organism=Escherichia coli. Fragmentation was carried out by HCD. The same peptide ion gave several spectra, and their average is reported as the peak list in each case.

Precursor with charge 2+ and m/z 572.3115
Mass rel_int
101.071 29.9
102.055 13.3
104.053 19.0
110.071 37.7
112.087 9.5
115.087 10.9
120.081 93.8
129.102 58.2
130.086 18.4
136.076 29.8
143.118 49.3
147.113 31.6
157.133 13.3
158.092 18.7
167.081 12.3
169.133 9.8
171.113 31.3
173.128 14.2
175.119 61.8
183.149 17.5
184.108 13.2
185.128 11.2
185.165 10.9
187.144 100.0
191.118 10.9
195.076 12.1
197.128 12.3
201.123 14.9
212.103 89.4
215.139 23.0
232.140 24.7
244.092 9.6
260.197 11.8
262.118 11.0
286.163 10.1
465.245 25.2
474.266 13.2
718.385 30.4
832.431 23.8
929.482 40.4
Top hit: TLPNFPIEGR (99%)
Mods: none; Formula: C52H82N14O15; Calculated monoisotopic mass: 1142.6084 Da; Explained intensity: 57%; Protein match: Cytochrome c-type biogenesis protein CcmF (ccmF, P33927); Position in protein: 150-159; Taxon: Escherichia coli
Labelled peaks: 187.144 [a2], 120.081 [Imm-F], 212.103 [internal PN], 175.119 [y1], 929.482 [y8], 718.385 [y6], 465.245 [y8++], 232.140 [y2], 832.431 [y7], 215.139 [b2], 158.092 [y1-NH3], 102.055 [Imm-E], 474.266 [y4], 184.108 [internal PN-CO], 197.128 [b2-H2O], 262.118 [internal NF], 286.163 [y5++], 112.087 [Imm-R-NH3]